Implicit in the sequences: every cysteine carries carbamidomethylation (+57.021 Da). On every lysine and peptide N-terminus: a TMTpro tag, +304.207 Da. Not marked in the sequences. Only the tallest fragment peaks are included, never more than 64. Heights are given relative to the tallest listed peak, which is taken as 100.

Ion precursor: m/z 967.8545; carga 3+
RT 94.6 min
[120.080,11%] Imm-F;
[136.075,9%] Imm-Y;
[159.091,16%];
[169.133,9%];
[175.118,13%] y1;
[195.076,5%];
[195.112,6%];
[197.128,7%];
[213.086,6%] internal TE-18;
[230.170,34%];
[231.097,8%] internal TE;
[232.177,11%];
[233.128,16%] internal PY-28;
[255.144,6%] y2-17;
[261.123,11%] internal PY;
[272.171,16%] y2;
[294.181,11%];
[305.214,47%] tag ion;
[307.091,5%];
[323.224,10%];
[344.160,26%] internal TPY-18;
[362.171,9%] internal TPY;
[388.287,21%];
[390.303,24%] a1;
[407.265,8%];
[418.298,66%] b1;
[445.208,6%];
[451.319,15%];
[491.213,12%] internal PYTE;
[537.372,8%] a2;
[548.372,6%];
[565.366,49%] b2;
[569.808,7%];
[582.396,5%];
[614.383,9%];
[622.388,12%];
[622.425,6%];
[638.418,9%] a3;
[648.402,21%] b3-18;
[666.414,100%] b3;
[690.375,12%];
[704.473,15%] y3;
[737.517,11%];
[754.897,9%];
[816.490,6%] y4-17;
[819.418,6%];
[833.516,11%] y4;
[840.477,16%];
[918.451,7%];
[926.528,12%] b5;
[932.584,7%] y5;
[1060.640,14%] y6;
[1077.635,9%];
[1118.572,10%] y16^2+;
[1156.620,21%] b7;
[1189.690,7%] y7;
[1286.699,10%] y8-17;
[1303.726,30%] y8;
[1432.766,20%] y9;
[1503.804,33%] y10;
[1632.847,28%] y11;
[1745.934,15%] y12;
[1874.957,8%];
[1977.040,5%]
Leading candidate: LFTPYTEIEAENEQVEKPR, probability 0.99
Modified residues: only the fixed ones; Monoisotopic mass: 2900.5417 Da; Explained intensity: 71%; Bond coverage: 16 of 18; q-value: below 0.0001; Protein: Rab proteins geranylgeranyltransferase component A 1 (Chm, Q9QXG2); Residues the ladder does not order: P4-Y5, T6-E7

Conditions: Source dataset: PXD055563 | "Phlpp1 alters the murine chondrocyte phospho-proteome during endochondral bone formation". The sample originates from Mus musculus. Sample conditions: material: chondrocytes; extract: total protein (unenriched); fraction: 05. Enzymatic digestion was performed using trypsin. Data were collected on Orbitrap Fusion Lumos.